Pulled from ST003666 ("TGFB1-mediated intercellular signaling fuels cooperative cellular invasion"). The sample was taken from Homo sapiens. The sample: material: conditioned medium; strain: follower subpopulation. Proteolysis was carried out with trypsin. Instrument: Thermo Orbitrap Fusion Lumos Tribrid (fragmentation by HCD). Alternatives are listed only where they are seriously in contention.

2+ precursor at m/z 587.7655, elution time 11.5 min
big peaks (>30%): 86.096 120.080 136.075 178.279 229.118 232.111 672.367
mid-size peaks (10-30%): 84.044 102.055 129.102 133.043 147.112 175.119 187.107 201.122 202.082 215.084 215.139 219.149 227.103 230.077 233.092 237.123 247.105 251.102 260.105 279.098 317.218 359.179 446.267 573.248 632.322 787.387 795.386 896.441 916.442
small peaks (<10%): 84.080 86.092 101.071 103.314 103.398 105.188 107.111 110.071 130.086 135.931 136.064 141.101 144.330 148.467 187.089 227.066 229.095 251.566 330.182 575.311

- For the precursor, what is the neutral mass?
  Applying (m/z − 1.00728) × 2 yields 1173.516 Da.

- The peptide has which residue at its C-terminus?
  K, lysine.

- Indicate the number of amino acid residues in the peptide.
  Peptide length = 10 residues.

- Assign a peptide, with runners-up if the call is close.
  1) YDTYGEEGLK, 99%

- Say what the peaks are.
  136.075	Imm-Y
86.096	Imm-L/I
632.322	y6+
251.102	a2+
279.098	b2+
147.112	y1+
102.055	Imm-E
129.102	y1-H2O+
446.267	y4+
317.218	y3+
84.044	Imm-E-H2O
896.441	y8+
795.386	y7+
130.086	y1-NH3+
575.311	y5+
84.080	Imm-K-NH3